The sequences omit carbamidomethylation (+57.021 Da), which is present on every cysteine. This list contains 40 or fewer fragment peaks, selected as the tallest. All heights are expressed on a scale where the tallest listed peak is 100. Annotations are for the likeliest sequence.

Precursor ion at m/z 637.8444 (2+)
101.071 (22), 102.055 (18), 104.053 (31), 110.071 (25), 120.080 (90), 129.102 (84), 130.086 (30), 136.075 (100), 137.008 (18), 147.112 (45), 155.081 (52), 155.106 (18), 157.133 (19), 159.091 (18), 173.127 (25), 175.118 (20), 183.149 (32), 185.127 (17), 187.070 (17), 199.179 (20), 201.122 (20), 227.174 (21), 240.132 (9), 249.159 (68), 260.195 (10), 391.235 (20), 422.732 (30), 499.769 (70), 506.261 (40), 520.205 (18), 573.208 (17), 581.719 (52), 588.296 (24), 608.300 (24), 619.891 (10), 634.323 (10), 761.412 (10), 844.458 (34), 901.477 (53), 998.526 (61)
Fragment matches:
147.112: y1
260.195: y2
391.235: y3
506.261: y4
634.323: y5
844.458: y7
422.732: y7(2+)
901.477: y8
998.526: y9
499.769: y9(2+)
129.102: y1-18
130.086: y1-17
249.159: a2
155.081: PG internal
608.300: PGPLQD internal
101.071: Q immonium
104.053: M immonium
136.075: Y immonium
Call: YLPGPLQDMLK
Estimated confidence: almost certain
Competing matches: none
PTMs: none
Chemical formula: C59H95N13O16S
Monoisotopic mass: 1273.6740 Da
Share of listed intensity explained: 60%
Bonds covered: 8 of 10
Organism: Macaca mulatta
Observed mass: 1273.674 Da
Order taken from the database: Y1-L2, P5-L6

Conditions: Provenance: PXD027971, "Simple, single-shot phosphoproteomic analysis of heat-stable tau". Species in the dataset: Macaca mulatta and Rattus norvegicus. The sample: material: dorsolateral prefrontal cortex; time: 19.5 years of age; age group: aged, low tau phosphorylation; extract: heat-stable fraction, total lysate (unenriched). Proteins were subjected to digestion with trypsin. Spectrometer: Q Exactive.